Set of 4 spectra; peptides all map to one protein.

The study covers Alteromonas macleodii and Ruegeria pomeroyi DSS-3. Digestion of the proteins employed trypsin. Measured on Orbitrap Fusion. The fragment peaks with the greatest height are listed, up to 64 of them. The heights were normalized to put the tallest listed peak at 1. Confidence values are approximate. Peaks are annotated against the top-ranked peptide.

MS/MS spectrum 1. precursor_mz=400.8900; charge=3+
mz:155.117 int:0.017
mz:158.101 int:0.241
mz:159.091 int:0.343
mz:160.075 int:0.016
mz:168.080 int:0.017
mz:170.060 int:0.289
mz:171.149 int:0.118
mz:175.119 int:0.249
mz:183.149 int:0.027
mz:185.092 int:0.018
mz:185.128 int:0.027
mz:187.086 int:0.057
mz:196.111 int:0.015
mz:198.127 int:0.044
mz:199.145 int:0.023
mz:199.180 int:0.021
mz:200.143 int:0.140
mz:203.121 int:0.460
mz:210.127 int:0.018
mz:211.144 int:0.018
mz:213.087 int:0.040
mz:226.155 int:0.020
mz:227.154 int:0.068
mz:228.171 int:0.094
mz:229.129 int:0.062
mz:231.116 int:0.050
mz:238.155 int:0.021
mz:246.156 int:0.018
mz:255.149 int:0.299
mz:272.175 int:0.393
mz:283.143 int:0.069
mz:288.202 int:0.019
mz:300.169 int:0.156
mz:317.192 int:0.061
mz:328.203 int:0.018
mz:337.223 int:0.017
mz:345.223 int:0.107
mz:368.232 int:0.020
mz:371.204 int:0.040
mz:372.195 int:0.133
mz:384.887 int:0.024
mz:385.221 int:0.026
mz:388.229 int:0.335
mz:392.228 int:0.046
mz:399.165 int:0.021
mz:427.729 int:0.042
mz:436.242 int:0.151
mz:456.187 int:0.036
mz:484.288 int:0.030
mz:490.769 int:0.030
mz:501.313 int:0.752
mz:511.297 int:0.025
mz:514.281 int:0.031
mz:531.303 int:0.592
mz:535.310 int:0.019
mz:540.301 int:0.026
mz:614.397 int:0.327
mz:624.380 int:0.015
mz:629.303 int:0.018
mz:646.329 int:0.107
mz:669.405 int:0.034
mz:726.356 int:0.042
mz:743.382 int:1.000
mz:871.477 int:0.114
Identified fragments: 743.382 = y6, 531.303 = y4, 203.121 = a2, 159.091 = W immonium, 175.119 = y1, 436.242 = y7++, 372.195 = y6++, 171.149 = internal VV-CO, 871.477 = y7, 345.223 = y3, 646.329 = y5, 228.171 = internal VK, 231.116 = b2, 427.729 = y7-NH3++, 726.356 = y6-NH3, 213.087 = internal PD, 456.187 = internal PDWG, 514.281 = y4-NH3, 199.145 = internal VV, 399.165 = internal PDW, 226.155 = internal KP, 288.202 = y2, 535.310 = y9++, 629.303 = y5-NH3, 185.092 = internal PD-CO
Assignment: MVVKPDWGIR (0.99)

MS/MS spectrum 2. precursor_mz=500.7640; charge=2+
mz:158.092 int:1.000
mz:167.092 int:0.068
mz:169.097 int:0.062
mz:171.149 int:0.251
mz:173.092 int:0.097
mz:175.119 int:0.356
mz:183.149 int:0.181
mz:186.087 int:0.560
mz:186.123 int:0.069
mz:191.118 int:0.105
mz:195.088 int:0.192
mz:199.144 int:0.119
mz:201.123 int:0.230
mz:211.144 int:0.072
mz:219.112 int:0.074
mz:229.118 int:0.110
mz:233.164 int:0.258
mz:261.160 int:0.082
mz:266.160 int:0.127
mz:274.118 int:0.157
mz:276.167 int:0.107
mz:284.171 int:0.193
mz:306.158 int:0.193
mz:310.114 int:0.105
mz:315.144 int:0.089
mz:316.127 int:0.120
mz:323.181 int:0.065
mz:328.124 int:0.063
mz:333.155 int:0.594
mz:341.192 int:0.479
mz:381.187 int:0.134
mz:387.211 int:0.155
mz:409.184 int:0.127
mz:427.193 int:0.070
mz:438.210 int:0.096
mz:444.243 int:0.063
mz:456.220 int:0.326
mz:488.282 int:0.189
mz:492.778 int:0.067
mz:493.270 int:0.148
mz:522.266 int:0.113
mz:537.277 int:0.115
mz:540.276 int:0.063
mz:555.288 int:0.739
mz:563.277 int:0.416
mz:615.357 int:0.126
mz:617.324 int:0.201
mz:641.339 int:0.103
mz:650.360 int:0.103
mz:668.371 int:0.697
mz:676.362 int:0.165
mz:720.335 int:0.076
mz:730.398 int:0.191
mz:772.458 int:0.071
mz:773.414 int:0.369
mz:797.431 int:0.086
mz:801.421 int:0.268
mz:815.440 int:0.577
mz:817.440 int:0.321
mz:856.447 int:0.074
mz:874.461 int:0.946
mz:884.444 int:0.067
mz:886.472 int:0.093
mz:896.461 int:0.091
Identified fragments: 158.092 = a2, 555.288 = y5, 668.371 = y6, 333.155 = b3, 815.440 = y7, 186.087 = b2, 341.192 = y3, 456.220 = y4, 233.164 = internal FI-CO, 284.171 = y2, 195.088 = internal GH, 409.184 = internal VDGH, 266.160 = y2-H2O, 316.127 = b3-NH3, 537.277 = y5-H2O, 310.114 = internal DGH, 191.118 = internal AF-CO, 650.360 = y6-H2O, 438.210 = y4-H2O, 886.472 = y8, 315.144 = b3-H2O, 797.431 = y7-H2O, 261.160 = internal FI, 219.112 = internal AF, 167.092 = internal GH-CO, 323.181 = y3-H2O
Assignment: NAFIVDGHK (0.99)

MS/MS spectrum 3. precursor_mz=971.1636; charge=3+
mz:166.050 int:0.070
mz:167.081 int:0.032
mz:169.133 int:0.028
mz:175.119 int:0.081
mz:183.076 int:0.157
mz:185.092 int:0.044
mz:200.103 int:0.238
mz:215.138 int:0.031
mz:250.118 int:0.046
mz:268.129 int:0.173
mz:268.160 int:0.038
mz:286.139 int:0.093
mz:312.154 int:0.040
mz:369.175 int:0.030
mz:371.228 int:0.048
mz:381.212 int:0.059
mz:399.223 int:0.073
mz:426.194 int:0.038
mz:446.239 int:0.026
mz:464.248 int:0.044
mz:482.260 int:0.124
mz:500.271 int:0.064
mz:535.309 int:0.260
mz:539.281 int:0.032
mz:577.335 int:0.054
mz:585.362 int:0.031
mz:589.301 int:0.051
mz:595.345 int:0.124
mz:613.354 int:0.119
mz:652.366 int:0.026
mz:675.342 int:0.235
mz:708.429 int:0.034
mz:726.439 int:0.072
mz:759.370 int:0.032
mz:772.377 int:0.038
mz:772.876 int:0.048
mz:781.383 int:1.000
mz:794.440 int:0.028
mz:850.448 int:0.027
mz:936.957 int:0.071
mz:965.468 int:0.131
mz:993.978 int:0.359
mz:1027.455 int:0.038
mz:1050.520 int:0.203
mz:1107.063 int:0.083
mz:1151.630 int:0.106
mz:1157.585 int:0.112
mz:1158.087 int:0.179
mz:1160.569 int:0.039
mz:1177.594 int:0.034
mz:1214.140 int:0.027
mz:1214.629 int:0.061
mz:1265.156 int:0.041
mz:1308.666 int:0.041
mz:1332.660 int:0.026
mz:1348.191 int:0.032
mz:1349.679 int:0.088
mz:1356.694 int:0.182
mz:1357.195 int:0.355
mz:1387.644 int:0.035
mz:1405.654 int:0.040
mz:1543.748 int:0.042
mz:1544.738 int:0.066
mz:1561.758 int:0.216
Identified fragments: 781.383 = y14++, 993.978 = y19++, 1357.195 = y26++ isotope, 535.309 = y4, 200.103 = b2, 675.342 = y12++, 1561.758 = y14, 1050.520 = y20++, 1356.694 = y26++, 1158.087 = y22++ isotope, 268.129 = internal PST-H2O, 183.076 = b2-NH3, 965.468 = y18++, 613.354 = internal PSTLTL, 1157.585 = y22++, 286.139 = internal PST, 1349.679 = y12, 1107.063 = y21++, 175.119 = y1, 399.223 = internal PSTL, 936.957 = y17++, 1544.738 = y14-NH3, 500.271 = internal PSTLT, 589.301 = y10++, 772.876 = y14-NH3++, 185.092 = internal PS, 1543.748 = y14-H2O, 312.154 = internal PVD, 1160.569 = y10-NH3, 772.377 = y14-H2O++, 268.160 = y4++, 1177.594 = y10, 1348.191 = y26-NH3++, 167.081 = internal PS-H2O, 215.138 = internal TL, 369.175 = internal GPVD, 794.440 = b8-H2O, 850.448 = y7, 1332.660 = y12-NH3
Assignment: AQPSTLTLIGGPVDPDATPTEVTDFGRR (0.99)

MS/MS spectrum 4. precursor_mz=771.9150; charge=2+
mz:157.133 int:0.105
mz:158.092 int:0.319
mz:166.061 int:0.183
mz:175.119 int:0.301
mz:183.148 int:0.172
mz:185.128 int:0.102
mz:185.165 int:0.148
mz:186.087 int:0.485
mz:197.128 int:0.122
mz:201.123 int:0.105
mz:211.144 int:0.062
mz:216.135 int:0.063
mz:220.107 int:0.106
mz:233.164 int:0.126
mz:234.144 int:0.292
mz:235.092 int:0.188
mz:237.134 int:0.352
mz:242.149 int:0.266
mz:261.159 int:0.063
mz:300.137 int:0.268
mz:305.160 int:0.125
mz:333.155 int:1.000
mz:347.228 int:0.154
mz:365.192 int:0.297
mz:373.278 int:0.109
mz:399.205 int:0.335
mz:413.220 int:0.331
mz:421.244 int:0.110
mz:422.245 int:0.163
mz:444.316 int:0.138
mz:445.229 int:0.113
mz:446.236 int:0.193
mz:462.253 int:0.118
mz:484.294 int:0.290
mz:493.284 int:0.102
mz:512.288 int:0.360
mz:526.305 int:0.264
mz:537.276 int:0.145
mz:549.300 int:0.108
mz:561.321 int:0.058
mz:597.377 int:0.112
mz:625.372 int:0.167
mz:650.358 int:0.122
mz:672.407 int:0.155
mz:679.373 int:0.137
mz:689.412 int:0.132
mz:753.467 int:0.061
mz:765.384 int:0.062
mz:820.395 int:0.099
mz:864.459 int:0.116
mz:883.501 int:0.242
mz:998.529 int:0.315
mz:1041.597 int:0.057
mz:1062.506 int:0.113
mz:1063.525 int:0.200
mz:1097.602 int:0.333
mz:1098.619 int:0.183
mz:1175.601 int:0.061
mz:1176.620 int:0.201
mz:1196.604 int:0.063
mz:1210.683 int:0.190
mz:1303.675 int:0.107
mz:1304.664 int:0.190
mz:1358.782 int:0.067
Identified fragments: 333.155 = b3, 186.087 = b2, 1097.602 = y10, 158.092 = a2, 998.529 = y9, 234.144 = y2, 883.501 = y8, 446.236 = b4, 1210.683 = y11, 347.228 = y3, 679.373 = y12++, 689.412 = y6, 305.160 = a3, 462.253 = y4, 445.229 = y4-NH3, 549.300 = y10++, 216.135 = y2-H2O, 1196.604 = b11, 561.321 = y5
Assignment: NAFIVDGHKVDISK (0.99)

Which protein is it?
Polyhydroxyalkanoate depolymerase, intracellular (phaZ, Q5LTW9, Ruegeria pomeroyi).

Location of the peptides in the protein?
MVVKPDWGIR (58-67), AQPSTLTLIGGPVDPDATPTEVTDFGRR (198-225), NAFIVDGHK (324-332), NAFIVDGHKVDISK (324-337).

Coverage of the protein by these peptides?
Residues covered: 52; residues in the protein: 424; coverage: 12%.